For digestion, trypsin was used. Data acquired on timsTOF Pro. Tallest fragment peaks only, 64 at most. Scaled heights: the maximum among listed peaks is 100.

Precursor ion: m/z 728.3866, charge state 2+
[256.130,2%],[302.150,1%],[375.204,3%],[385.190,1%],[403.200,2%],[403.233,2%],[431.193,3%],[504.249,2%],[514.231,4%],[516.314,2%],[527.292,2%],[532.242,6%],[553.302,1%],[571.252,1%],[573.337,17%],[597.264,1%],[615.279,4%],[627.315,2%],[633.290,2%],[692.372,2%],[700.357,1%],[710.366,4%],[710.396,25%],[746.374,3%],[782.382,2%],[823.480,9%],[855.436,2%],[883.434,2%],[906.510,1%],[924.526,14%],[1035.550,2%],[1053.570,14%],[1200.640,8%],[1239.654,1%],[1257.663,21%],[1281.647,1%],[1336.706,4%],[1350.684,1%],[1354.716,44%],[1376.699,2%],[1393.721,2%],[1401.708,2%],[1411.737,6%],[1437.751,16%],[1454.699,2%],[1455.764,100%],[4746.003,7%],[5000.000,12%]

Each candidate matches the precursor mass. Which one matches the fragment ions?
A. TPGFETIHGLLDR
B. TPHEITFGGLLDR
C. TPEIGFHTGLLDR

Answer: A
Matched b and y fragment ions: 18 for A, 7 for B and 8 for C.

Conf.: confident, 99%
Matched peaks:
1455.76,precursor
1354.72,y12
710.40,y6
1257.66,y11
573.34,y5
1053.57,y9
924.53,y8
823.48,y7
1200.64,y10
532.24,b5
615.28,b6-H2O
1336.71,y12-H2O
514.23,b5-H2O
375.20,a4
746.37,b7
431.19,internal-PGFE
256.13,b3
633.29,b6
403.20,b4
516.31,y4
403.23,y3
855.44,a8
527.29,y9++
883.43,b8
504.25,a5
906.51,y8-H2O
1239.65,y11-H2O
1281.65,b12
385.19,b4-H2O
302.15,internal-PGF